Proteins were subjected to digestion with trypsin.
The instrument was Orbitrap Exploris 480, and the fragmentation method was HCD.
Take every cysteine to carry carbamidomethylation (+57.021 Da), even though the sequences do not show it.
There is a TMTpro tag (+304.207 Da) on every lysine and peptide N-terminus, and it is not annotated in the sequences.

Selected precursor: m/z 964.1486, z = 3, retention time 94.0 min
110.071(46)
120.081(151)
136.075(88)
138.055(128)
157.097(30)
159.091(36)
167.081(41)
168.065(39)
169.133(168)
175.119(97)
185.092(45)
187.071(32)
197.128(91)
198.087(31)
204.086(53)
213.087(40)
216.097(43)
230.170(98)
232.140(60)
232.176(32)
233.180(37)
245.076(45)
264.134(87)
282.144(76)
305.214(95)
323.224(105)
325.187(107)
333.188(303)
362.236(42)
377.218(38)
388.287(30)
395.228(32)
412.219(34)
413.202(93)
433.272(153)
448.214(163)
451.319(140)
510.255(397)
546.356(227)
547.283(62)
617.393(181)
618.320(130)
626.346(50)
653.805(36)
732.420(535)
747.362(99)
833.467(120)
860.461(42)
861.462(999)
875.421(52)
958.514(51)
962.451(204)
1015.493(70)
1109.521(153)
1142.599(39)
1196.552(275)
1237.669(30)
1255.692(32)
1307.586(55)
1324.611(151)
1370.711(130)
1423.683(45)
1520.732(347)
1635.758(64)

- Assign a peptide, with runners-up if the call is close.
  1. GALADEPPSLDPVQSFSQEAVDTGR, probability 0.99

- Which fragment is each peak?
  {"120.081": "immonium F", "157.097": "internal PS-CO", "167.081": "internal PS-H2O", "169.133": "internal PV-CO", "175.119": "y1", "185.092": "internal PS", "187.071": "internal AD", "197.128": "internal PV", "213.087": "internal DP", "216.097": "y4-NH3++", "232.140": "y2", "245.076": "internal DE", "264.134": "internal PPS-H2O", "282.144": "internal PPS", "305.214": "whole tag", "325.187": "internal PVQ", "333.188": "y3", "362.236": "b1", "395.228": "internal PPSL", "412.219": "internal PVQS", "413.202": "internal PSLD", "433.272": "b2", "448.214": "y4", "510.255": "internal PPSLD", "546.356": "b3", "547.283": "y5", "617.393": "b4", "618.320": "y6", "653.805": "y12-H2O++", "732.420": "b5", "747.362": "y7", "833.467": "a6", "861.462": "b6", "875.421": "y8", "958.514": "b7", "962.451": "y9", "1015.493": "y19++", "1109.521": "y10", "1142.599": "b9", "1196.552": "y11", "1237.669": "b10-H2O", "1255.692": "b10", "1307.586": "y12-NH3", "1324.611": "y12", "1370.711": "b11", "1423.683": "y13", "1520.732": "y14", "1635.758": "y15"}